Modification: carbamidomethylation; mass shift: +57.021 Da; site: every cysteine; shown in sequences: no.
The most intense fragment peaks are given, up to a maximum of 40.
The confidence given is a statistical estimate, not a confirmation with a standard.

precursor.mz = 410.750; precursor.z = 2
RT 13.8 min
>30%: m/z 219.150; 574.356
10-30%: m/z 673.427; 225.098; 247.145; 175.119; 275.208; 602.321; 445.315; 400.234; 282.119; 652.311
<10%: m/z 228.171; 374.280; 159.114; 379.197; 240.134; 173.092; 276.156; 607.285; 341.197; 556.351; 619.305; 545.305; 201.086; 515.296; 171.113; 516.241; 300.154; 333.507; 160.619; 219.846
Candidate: FVEAVKK
Confidence: 99%
Modified residues: none
Elemental formula: C39H65N9O10
Theoretical neutral mass: 819.4854 Da
Protein: mannose-1-phosphate guanylyltransferase (xanB, O66852)
Location: 124-130
Taxon: Aquifex aeolicus
Peak assignments:
- 219.150: a2+
- 574.356: y5+
- 673.427: y6+
- 247.145: b2+
- 275.208: y2+
- 445.315: y4+
- 228.171: internal VK
- 374.280: y3+
- 173.092: internal EA-CO
- 556.351: y5-H2O+
- 201.086: internal EA
- 171.113: internal AV
- 300.154: internal VEA

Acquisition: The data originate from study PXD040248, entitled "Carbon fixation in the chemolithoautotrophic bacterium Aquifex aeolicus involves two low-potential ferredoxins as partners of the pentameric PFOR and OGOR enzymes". The sample analysed here came from Aquifex aeolicus. The sample: strain: VF5; material: cells; medium: SME mineral medium with H2/CO2 and thiosulfate; time: late exponential phase; extract: soluble fraction. Digested with trypsin. Fragment spectra were generated by HCD and measured on Q Exactive.